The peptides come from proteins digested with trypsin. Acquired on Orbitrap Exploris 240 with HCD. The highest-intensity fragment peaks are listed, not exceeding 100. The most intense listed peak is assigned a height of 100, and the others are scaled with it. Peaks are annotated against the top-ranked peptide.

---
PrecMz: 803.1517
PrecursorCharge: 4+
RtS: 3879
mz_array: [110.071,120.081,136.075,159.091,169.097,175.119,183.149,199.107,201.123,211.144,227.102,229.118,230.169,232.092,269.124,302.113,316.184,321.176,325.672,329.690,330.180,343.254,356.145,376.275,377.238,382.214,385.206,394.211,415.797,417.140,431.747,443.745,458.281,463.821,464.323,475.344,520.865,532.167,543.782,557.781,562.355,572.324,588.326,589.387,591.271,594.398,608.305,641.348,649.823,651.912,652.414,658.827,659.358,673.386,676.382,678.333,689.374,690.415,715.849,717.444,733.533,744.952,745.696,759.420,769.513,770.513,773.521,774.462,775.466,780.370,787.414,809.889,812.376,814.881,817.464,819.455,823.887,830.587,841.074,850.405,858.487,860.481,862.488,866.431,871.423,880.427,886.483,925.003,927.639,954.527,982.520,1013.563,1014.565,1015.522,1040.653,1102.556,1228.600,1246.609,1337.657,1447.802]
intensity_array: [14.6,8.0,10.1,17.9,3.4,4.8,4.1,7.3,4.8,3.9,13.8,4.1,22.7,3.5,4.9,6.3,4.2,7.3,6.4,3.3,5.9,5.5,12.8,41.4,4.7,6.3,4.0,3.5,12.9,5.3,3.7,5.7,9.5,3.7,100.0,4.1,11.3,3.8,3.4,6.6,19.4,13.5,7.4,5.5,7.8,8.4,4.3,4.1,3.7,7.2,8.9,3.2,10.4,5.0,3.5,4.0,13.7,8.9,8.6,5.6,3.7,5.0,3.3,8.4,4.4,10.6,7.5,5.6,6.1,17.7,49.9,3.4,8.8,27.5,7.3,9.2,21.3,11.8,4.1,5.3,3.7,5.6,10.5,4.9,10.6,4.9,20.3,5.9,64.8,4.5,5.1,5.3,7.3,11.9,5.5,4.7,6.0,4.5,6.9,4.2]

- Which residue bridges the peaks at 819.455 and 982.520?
  Gap: 163.065 | Match: tyrosine (Y) | Residue mass: 163.063

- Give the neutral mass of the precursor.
  Neutral mass: 3208.578 Da; formula: (m/z − 1.00728) × 4.

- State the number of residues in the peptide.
  Length: 23 residues.

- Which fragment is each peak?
  376.275 [y1] | 562.355 [y2] | 690.415 [y3] | 819.455 [y4] | 982.520 [y5] | 1337.657 [y8] | 377.238 [b1] | 817.464 [b5] | 954.527 [b6] | 557.781 [b7++] | 608.305 [b8++] | 658.827 [b9++] | 715.849 [b11++] | 780.370 [b12++] | 823.887 [b13++] | 880.427 [b14++] | 673.386 [y3-NH3] | 649.823 [b9-H2O++] | 678.333 [b10-H2O++] | 814.881 [b13-H2O++] | 871.423 [b14-H2O++] | 356.145 [PEE internal] | 110.071 [imm(H)] | 120.081 [imm(F)] | 136.075 [imm(Y)] | 159.091 [imm(W)] | 230.169 [whole tag]

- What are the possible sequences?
  (tmt)-FPTLEHC(cam)TTGGESLLPEEYEQWK(tmt)
ID confidence: very high